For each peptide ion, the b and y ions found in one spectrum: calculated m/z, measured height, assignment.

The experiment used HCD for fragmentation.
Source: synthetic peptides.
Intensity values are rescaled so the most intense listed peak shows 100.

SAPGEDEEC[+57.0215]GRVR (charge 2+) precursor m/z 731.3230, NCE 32
159.08  1 = b2 | 175.12  9 = y1 | 274.19  2 = y2 | 388.70  1 = y6^2+ | 453.22  33 = y7^2+ | 510.73  10 = y8^2+ | 644.27  19 = b12^2+ | 647.34  6 = y5 |
652.29  100 = y11^2+ | 687.81  4 = y12^2+ | 776.38  4 = y6 | 905.43  5 = y7 | 1020.45  2 = y8 | 1188.46  2 = b11 | 1206.52  1 = y10 | 1287.53  6 = b12

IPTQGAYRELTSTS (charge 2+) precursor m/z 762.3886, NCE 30
207.10  22 = y2 | 211.14  31 = b2 | 312.19  13 = b3 | 395.18  9 = y4 | 508.76  18 = b9^2+ | 565.30  11 = b10^2+ | 615.83  13 = b11^2+ | 705.85  100 = y13^2+ |
709.87  9 = b13^2+ | 793.41  11 = y7 | 956.47  21 = y8 | 1016.52  9 = b9 | 1027.51  10 = y9 | 1084.53  63 = y10 | 1129.60  13 = b10 | 1212.59  35 = y11 |
1230.65  9 = b11 | 1313.63  64 = y12 | 1410.69  9 = y13

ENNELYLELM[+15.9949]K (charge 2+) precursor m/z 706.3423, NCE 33
147.11  16 = y1 | 244.09  57 = b2 | 294.15  54 = y2 | 358.14  20 = b3 | 406.71  1 = y6^2+ | 407.23  45 = y3 | 487.18  16 = b4 | 536.27  48 = y4 |
600.26  5 = b5 | 649.36  65 = y5 | 763.33  3 = b6 | 812.42  100 = y6 | 876.41  1 = b7 | 925.51  49 = y7 | 1054.55  13 = y8 | 1168.59  14 = y9